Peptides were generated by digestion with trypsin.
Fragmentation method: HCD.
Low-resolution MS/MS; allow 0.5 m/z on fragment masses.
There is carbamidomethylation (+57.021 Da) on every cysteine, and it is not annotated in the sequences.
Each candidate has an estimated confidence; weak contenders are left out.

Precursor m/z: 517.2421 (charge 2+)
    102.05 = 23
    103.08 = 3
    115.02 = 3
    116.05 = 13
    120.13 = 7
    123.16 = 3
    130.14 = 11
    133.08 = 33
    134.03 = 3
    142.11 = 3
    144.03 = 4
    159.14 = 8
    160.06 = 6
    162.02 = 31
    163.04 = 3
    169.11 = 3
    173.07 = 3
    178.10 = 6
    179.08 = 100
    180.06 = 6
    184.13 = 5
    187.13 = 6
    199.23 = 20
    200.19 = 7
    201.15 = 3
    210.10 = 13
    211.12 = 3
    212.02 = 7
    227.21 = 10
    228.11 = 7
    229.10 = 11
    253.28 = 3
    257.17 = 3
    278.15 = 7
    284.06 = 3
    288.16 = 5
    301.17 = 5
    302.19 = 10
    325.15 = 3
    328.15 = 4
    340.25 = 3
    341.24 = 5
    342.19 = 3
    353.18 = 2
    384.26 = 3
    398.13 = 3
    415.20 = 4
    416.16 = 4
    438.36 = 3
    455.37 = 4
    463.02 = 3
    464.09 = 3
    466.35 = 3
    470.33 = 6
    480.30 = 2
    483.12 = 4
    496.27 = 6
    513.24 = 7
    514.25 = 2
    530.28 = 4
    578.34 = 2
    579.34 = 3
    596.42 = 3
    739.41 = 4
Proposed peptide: LLNNWDVC, probability 0.98
PTMs: only the fixed ones
Precursor error: -0.2 ppm
Backbone bonds with an ion: 5 of 7
Neutral mass: 1032.470 Da
Peaks accounted for: 179.08 -> y1; 162.02 -> y1-17; 199.23 -> a2; 210.10 -> b2-17; 227.21 -> b2; 159.14 -> imm. W; 278.15 -> y2; 341.24 -> b3; 739.41 -> b6-17; 455.37 -> b4; 579.34 -> y4; 438.36 -> b4-17